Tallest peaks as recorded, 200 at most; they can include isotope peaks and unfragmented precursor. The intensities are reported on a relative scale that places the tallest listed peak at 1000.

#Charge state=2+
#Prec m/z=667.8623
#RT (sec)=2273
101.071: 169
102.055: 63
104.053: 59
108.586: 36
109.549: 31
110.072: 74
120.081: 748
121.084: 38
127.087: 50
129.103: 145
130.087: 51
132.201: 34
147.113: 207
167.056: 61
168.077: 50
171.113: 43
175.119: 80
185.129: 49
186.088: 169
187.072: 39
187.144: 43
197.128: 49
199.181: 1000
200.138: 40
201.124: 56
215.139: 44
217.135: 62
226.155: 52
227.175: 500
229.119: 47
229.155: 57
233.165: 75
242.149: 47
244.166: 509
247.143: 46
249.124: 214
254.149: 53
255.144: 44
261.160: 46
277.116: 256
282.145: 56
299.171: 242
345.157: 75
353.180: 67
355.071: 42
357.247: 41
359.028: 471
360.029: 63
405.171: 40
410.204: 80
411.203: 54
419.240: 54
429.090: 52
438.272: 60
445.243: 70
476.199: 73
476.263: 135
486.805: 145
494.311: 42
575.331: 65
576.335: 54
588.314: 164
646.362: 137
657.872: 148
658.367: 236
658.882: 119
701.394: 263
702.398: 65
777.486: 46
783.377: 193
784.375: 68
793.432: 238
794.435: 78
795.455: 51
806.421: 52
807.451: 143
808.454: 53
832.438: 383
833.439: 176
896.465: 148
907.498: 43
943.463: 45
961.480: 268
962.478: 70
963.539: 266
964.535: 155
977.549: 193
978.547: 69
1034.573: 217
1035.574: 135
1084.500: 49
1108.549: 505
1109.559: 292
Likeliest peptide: LLFEMLC[+57.0215]ALPK
Match probability: 99%
Calculated monoisotopic mass: 1333.7138 Da; Precursor error: -2.8 ppm; Matched intensity: 52%; Taxon: Homo sapiens; Precursor neutral mass: 1333.710 Da; Stretches of unproven order: C7-A8
Ion assignments: 199.181 -> a2, 120.081 -> imm F, 244.166 -> y2, 1108.549 -> y9, 227.175 -> b2, 832.438 -> y7, 1109.559 -> y9 iso1, 961.480 -> y8, 701.394 -> y6, 277.116 -> int(FE), 249.124 -> int(FE-CO), 147.113 -> y1, 833.439 -> y7 iso1, 588.314 -> y5, 129.103 -> y1-H2O, 345.157 -> int(LC[+57.0215]A), 233.165 -> int(LF-CO), 476.199 -> int(MLC[+57.0215]A), 962.478 -> y8 iso1, 702.398 -> y6 iso1, 102.055 -> imm E, 104.053 -> imm M, 226.155 -> y2-H2O, 130.087 -> y1-NH3, 185.129 -> int(AL), 261.160 -> int(LF), 943.463 -> y8-H2O, 357.247 -> y3, 121.084 -> imm F iso1

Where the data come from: The sample comes from Homo sapiens. Experimental condition: run type: fraction series; strain: Hep3B; material: cells; health: hepatocellular carcinoma; method: Q Exactive, data-dependent LC-MS/MS; fraction: fraction 22. Ions fragmented via HCD.